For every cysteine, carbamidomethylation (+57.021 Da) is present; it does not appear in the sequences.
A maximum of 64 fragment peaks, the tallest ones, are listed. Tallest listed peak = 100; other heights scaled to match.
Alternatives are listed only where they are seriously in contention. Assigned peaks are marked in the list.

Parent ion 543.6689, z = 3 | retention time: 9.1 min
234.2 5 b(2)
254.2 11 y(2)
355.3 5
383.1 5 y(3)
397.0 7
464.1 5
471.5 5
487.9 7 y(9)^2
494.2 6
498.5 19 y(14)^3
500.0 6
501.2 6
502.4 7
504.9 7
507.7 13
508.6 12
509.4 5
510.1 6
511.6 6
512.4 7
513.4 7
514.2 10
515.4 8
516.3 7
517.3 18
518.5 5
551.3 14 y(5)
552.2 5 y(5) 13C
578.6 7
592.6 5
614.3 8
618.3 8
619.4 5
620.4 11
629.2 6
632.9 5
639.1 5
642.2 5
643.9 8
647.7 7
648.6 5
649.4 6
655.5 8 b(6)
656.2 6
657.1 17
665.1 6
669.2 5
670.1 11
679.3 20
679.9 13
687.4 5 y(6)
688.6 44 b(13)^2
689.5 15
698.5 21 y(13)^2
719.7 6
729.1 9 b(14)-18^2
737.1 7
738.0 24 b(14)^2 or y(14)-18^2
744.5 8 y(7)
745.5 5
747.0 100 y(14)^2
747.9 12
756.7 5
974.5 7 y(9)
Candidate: K[Label:13C(6)15N(2)]PTAIK[Label:13C(6)15N(2)]TEGK[Label:13C(6)15N(2)]PAEVK[Label:13C(6)15N(2)] [confident]
Mods: a heavy SILAC label on K1, a heavy SILAC label on K6, a heavy SILAC label on K10 and a heavy SILAC label on K15; Formula: C47[13C]24H125N11[15N]8O22; Calculated monoisotopic mass: 1627.9815 Da; Explained intensity: 44%; Bond coverage: 8 of 14

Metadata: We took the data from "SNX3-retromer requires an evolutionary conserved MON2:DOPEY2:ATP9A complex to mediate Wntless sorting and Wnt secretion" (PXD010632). Material from Homo sapiens was analysed. The sample: strain: RPE-1; material: cell lysate; extract: GFP nanotrap immunoprecipitation; silac channels: GFP (light), GFP-SNX3 (medium), GFP-SNX12 (heavy). Digestion enzyme: trypsin. Mass spectrometer: LTQ Orbitrap Velos. Fragmentation method: CID. Low-resolution MS/MS; allow 0.5 m/z on fragment masses.